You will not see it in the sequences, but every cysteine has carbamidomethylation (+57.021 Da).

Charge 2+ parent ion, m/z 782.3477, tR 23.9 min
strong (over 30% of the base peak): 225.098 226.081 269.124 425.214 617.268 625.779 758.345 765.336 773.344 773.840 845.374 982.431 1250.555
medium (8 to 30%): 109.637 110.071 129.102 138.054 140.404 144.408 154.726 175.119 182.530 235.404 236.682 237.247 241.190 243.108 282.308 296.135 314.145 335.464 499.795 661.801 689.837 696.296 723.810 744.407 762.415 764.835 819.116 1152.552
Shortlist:
1. QNAPGNHSGFEYSR: very high
Molecular formula: C66H94N22O23
Calculated mass: 1562.6862 Da
Bonds covered: 7 of 13
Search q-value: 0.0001
Species: Sparus aurata
Stretches of unproven order: Q1-N2, P4-N6, G9-E11, Y12-S13
Identified fragments:
y1	175.12
y3	425.21
y6	758.35
y7	845.37
y8	982.43
y11	1250.56
y11^2+	625.78
b2	243.11
b3	314.15
y11-NH3^2+	617.27
b2-H2O	225.10
b2-NH3	226.08
b3-H2O	296.14
precursor-H2O^2+	773.34
precursor-NH3^2+	773.84
internal PGN	269.12
immonium H	110.07

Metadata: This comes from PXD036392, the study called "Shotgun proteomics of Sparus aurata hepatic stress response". The biological source of the sample is Sparus aurata. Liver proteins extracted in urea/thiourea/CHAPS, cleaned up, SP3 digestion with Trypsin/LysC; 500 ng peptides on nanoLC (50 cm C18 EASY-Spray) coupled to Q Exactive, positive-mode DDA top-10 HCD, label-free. Digestion enzyme: trypsin. MS used: Q Exactive.